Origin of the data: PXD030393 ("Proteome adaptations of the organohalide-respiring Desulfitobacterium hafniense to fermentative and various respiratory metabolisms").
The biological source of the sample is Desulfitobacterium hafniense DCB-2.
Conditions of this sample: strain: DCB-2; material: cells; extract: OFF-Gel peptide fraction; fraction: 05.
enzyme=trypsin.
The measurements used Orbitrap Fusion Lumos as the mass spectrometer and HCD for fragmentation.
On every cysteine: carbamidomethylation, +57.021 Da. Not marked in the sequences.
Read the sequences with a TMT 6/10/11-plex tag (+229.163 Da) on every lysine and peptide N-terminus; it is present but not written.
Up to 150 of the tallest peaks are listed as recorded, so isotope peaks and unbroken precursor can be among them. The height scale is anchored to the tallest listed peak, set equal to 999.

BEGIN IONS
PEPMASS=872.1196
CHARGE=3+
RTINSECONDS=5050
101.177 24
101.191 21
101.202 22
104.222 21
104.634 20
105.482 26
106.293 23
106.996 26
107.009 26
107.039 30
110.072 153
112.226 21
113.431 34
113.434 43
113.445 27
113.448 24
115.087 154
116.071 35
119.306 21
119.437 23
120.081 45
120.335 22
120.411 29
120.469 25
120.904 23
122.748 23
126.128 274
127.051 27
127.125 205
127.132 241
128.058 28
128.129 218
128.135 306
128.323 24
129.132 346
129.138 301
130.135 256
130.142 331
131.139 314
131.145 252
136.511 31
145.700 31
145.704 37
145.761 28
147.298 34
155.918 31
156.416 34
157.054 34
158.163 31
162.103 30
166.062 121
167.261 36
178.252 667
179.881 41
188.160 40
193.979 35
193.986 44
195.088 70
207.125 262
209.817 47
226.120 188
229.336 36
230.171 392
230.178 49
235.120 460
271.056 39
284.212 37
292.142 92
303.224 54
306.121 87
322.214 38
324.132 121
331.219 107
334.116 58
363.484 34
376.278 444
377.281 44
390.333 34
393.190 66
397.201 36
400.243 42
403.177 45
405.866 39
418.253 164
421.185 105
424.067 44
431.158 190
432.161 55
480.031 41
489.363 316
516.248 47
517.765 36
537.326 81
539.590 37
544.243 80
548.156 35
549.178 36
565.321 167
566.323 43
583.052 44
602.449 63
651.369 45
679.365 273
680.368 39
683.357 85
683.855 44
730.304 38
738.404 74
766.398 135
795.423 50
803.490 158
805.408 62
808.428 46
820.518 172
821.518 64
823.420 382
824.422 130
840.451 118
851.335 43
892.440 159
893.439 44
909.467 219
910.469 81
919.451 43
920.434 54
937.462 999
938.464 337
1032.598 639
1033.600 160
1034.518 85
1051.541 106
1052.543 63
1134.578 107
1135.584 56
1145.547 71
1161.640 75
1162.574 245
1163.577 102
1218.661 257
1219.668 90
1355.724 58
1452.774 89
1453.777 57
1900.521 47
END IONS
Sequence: TSFNSGNPQPHGEPDW(+31.99)IIK, probability 90%
Chemical formula: C111[13C]8H178N28[15N]2O36 | Monoisotopic mass: 2613.3229 Da | Bonds covered: 17 of 18 | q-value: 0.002 | Protein: Oligoendopeptidase, M3 family (Dhaf_2943, B8FYP3) | Taxon: Desulfitobacterium hafniense | Stretches of unproven order: P14-D15
Fragment annotation: 376.278 (y1 +K), 489.363 (y2 +I), 602.449 (y3 +I), 820.518 (y4 +W(+31.99)), 1032.598 (y6 +PD), 1161.640 (y7 +E), 1218.661 (y8 +G), 1355.724 (y9 +H), 1452.774 (y10 +P), 331.219 (b1 +T), 418.253 (b2 +S), 565.321 (b3 +F), 679.365 (b4 +N), 766.398 (b5 +S), 823.420 (b6 +G), 937.462 (b7 +N), 1034.518 (b8 +P), 1162.574 (b9 +Q), 803.490 (y4-NH3), 400.243 (b2-H2O), 805.408 (b6-H2O), 919.451 (b7-H2O), 920.434 (b7-NH3), 1145.547 (b9-NH3), 303.224 (a1), 537.326 (a3), 651.369 (a4), 738.404 (a5), 795.423 (a6), 909.467 (a7), 1134.578 (a9), 195.088 (internal HG), 207.125 (internal PH-CO), 226.120 (internal PQ), 235.120 (internal PH), 292.142 (internal PHG), 306.121 (internal HGE-H2O), 324.132 (internal HGE), 421.185 (internal PHGE), 431.158 (internal PDW(+31.99)), 544.243 (internal PDW(+31.99)I), 110.072 (Imm-H), 120.081 (Imm-F), 230.171 (cleaved tag), 126.128 (reporter ion), 127.125 (reporter ion), 127.132 (reporter ion), 128.129 (reporter ion), 128.135 (reporter ion), 129.132 (reporter ion), 129.138 (reporter ion), 130.135 (reporter ion), 130.142 (reporter ion), 131.139 (reporter ion), 131.145 (reporter ion), 377.281 (y1 M+1), 432.161 (internal PDW(+31.99) M+1), 566.323 (b3 M+1), 680.368 (b4 M+1), 821.518 (y4 M+1), 824.422 (b6 M+1), 910.469 (a7 M+1), 938.464 (b7 M+1), 1033.600 (y6 M+1), 1135.584 (a9 M+1), 1163.577 (b9 M+1), 1219.668 (y8 M+1), 1453.777 (y10 M+1)